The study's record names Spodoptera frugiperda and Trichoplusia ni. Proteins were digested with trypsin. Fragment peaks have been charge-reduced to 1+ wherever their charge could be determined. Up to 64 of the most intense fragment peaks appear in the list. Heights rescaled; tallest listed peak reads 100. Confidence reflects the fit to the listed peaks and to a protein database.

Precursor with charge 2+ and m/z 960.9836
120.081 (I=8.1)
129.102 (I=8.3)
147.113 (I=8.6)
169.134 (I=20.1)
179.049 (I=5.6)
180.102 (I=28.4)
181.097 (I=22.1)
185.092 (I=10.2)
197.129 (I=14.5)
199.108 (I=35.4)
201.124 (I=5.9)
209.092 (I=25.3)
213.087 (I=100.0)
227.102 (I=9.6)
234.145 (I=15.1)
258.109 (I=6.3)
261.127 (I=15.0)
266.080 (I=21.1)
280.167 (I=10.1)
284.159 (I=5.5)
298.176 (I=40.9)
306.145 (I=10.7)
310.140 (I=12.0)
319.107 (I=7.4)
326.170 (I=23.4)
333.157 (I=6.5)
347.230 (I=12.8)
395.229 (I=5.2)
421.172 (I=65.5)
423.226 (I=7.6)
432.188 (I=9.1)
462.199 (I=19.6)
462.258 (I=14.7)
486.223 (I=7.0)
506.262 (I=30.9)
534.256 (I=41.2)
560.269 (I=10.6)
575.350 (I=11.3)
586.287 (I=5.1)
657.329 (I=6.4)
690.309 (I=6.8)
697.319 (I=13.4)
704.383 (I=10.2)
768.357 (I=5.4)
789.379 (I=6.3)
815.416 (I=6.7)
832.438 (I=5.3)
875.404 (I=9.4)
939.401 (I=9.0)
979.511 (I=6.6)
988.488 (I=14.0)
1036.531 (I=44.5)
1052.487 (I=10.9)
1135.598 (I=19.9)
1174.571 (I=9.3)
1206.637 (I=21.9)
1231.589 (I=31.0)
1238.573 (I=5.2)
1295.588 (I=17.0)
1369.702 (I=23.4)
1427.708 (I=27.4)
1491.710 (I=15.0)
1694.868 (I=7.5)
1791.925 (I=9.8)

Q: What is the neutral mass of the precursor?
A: Using (m/z − 1.00728) × 2, the mass is 1919.953 Da.

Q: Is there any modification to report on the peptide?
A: None to report.

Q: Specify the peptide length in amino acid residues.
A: Length: 17 residues.

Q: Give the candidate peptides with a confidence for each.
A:
  EPPDIYAVGFQELDLSK | 0.99

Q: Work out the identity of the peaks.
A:
213.087: internal PD
421.172: b4-H2O
1036.531: y9
534.256: b5-H2O
199.108: a2
209.092: b2-H2O
326.170: internal PDI
1369.702: y12
1206.637: y11
1135.598: y10
462.199: internal GFQE
234.145: y2
462.258: y4
697.319: b6-H2O
347.230: y3
310.140: internal PPD
306.145: b3-H2O
560.269: internal PDIYA
704.383: y6
185.092: internal PD-CO
1791.925: y16
227.102: b2
147.113: y1
129.102: y1-H2O
120.081: Imm-F
423.226: internal PPDI
1694.868: y15
486.223: internal QELD
815.416: y7-NH3
979.511: y8
333.157: internal GFQ
657.329: internal PPDIYA
258.109: internal QE
201.124: internal LS
768.357: b7-H2O
832.438: y7
586.287: internal PPDIY

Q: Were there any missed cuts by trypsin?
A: Missed sites: 0.